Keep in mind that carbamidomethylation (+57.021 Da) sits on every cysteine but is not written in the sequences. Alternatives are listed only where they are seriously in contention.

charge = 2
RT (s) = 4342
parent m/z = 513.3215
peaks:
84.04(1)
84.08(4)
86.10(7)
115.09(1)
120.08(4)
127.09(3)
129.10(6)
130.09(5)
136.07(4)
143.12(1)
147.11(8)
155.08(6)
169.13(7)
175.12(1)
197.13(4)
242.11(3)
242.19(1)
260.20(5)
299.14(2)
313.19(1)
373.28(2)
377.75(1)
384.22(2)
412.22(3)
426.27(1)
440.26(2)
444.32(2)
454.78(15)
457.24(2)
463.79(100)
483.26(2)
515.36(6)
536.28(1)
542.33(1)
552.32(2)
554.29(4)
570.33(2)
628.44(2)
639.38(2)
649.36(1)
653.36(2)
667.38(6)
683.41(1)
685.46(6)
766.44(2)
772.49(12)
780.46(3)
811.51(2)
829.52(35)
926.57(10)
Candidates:
#1 VPGSGIAALLK	firm, 99%
Modified residues: none
Elemental formula: C47H84N12O13
Calculated monoisotopic mass: 1024.6281 Da
Error: +0.4 ppm
Matched intensity: 86%
Bond coverage: 10 of 10
Stretches of unproven order: none
Annotation:
147.11 y1 +K
260.20 y2 +L
373.28 y3 +L
444.32 y4 +A
515.36 y5 +A
628.44 y6 +I
685.46 y7 +G
772.49 y8 +S
829.52 y9 +G
926.57 y10 +P
463.79 y10++
197.13 b2 +VP
653.36 b8
766.44 b9 +L
129.10 y1-H2O
130.09 y1-NH3
242.19 y2-H2O
377.75 y8-H2O++
811.51 y9-H2O
454.78 y10-H2O++
169.13 a2
127.09 PG-CO internal
155.08 PG internal
242.11 PGS internal
299.14 PGSG internal
313.19 GIAA internal
412.22 PGSGI internal
483.26 PGSGIA internal
84.08 imm K-NH3
86.10 imm L/I

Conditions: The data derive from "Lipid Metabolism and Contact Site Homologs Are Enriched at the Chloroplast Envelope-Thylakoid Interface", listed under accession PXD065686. The biological material was derived from Lathyrus oleraceus. The sample: material: chloroplast membrane fraction; extract: sucrose gradient membrane fraction, in-gel tryptic digest. The sample was digested using trypsin. Acquired on Orbitrap Eclipse.